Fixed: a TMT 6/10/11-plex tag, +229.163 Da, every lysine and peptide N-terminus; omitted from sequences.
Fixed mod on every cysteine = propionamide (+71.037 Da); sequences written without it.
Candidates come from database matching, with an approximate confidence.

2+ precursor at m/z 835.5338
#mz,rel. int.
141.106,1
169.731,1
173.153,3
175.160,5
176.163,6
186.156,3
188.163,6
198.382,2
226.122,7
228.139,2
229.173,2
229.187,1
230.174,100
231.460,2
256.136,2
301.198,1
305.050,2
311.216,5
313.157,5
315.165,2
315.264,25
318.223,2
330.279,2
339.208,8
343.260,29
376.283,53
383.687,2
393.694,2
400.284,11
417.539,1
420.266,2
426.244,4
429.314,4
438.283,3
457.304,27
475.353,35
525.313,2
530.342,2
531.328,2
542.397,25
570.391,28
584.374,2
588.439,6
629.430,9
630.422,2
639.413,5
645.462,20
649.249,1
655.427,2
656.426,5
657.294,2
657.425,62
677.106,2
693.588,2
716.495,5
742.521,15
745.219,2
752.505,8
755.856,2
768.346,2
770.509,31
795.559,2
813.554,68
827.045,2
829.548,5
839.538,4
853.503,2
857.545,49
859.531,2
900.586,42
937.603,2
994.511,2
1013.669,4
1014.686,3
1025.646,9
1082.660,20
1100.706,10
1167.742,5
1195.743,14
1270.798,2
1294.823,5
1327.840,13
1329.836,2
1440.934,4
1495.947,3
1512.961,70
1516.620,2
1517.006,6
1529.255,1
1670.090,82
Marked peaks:
  376.283 y(1) +K
  475.353 y(2) +V
  588.439 y(3) +I
  645.462 y(4) +G
  716.495 y(5) +A
  813.554 y(6) +P
  900.586 y(7) +S
  1013.669 y(8) +I
  1100.706 y(9) +S
  1327.840 y(12) +GGL
  343.260 b(1) +L
  400.284 b(2) +G
  457.304 b(3) +G
  570.391 b(4) +L
  657.425 b(5) +S
  770.509 b(6) +I
  857.545 b(7) +S
  1025.646 b(9) +PA
  1082.660 b(10) +G
  1195.743 b(11) +I
  1294.823 b(12) +V
  639.413 b(5)-H2O
  752.505 b(6)-H2O
  839.538 b(7)-H2O
  315.264 a(1)
  429.314 a(3)
  542.397 a(4)
  629.430 a(5)
  829.548 a(7)
  1167.742 a(11)
  1670.090 prec
  226.122 internal-PAG
  228.139 internal-GGL
  256.136 internal-SPA
  313.157 internal-SPAG
  339.208 internal-PAGI
  230.174 whole tag
Ranked matches:
- LGGLSISPAGIVK (secure)
Modifications: only the fixed ones; Share of listed intensity explained: 80%; Order not fixed by the main ion series: none

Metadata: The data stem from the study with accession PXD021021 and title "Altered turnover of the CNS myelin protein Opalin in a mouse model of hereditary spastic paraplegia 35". The material is from Mus musculus. Recorded for this sample: material: brain myelin; mixed conditions: wild type and FA2H knockout at 6, 13 and 17 months. The protease here was trypsin. The data come from LTQ Orbitrap Velos. Fragment peaks have been charge-reduced to 1+ wherever their charge could be determined.